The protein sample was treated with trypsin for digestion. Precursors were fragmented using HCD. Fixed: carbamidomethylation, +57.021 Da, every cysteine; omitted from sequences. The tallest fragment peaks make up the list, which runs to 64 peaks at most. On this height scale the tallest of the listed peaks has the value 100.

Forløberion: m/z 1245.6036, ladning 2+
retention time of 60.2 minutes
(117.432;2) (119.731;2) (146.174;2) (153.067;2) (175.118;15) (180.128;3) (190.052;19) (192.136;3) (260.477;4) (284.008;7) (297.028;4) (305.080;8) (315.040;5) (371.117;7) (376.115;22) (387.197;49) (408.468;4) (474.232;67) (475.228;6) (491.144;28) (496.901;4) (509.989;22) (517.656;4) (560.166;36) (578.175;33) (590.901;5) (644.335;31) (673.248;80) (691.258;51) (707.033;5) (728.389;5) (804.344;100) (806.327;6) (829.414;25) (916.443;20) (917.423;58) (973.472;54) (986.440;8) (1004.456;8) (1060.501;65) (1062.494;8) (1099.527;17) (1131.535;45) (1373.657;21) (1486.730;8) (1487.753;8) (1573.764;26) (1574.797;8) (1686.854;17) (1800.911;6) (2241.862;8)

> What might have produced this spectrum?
{"(+42.01)-M(+15.99)DADSLLLSLELASGSGQGLSPDR": 0.99}

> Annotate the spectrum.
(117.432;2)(?) (119.731;2)(?) (146.174;2)(?) (153.067;2)(?) (175.118;15)(y1) (180.128;3)(?) (190.052;19)(b1) (192.136;3)(?) (260.477;4)(?) (284.008;7)(?) (297.028;4)(?) (305.080;8)(b2) (315.040;5)(?) (371.117;7)(?) (376.115;22)(b3) (387.197;49)(y3) (408.468;4)(?) (474.232;67)(y4) (475.228;6)(?) (491.144;28)(b4) (496.901;4)(?) (509.989;22)(?) (517.656;4)(?) (560.166;36)(b5-H2O) (578.175;33)(b5) (590.901;5)(?) (644.335;31)(y6) (673.248;80)(b6-H2O) (691.258;51)(b6) (707.033;5)(?) (728.389;5)(?) (804.344;100)(b7) (806.327;6)(?) (829.414;25)(y8) (916.443;20)(y9) (917.423;58)(b8) (973.472;54)(y10) (986.440;8)(b9-H2O) (1004.456;8)(b9) (1060.501;65)(y11) (1062.494;8)(?) (1099.527;17)(b10-H2O) (1131.535;45)(y12) (1373.657;21)(y14) (1486.730;8)(y15) (1487.753;8)(?) (1573.764;26)(y16) (1574.797;8)(?) (1686.854;17)(y17) (1800.911;6)(?) (2241.862;8)(?)

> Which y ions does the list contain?
y1, y3, y4, y6, y8, y9, y10, y11, y12, y14, y15, y16 and y17.

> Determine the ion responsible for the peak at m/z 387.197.
m/z 387.197 corresponds to y3, i.e. the last 3 residues (PDR), charge 1+.